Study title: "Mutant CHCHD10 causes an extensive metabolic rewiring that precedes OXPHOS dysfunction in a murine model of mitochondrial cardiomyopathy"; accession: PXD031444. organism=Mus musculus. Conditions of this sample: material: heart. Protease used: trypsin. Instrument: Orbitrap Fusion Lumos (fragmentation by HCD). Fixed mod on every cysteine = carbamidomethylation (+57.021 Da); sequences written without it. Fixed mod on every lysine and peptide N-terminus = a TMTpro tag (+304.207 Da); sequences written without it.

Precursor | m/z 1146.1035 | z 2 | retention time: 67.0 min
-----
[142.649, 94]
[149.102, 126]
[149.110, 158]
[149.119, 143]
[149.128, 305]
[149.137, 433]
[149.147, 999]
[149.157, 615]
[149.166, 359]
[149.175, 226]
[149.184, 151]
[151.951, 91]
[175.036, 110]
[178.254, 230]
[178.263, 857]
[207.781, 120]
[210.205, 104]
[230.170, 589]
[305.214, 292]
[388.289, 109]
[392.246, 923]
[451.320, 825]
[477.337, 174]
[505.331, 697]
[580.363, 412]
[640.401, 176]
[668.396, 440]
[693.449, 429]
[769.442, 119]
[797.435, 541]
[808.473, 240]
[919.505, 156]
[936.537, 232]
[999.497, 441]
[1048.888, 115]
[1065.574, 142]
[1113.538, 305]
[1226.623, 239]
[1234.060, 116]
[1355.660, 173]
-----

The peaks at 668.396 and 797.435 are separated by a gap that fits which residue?
Gap of 129.039 observed, consistent with residue mass 129.043 for glutamate (E).

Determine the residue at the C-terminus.
Lysine, symbol K.

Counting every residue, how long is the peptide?
14 residues long.

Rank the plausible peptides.
- SLYESDNLEQDLEK - secure

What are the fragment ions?
305.214 tag ion, 392.246 b1, 451.320 y1, 477.337 a2, 505.331 b2, 580.363 y2, 640.401 a3, 668.396 b3, 693.449 y3, 769.442 a4, 797.435 b4, 808.473 y4, 919.505 y5-NH3, 936.537 y5, 999.497 b6, 1065.574 y6, 1113.538 b7, 1226.623 b8, 1355.660 b9

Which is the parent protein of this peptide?
Angiotensin-converting enzyme (Ace, P09470), residues 832 to 845.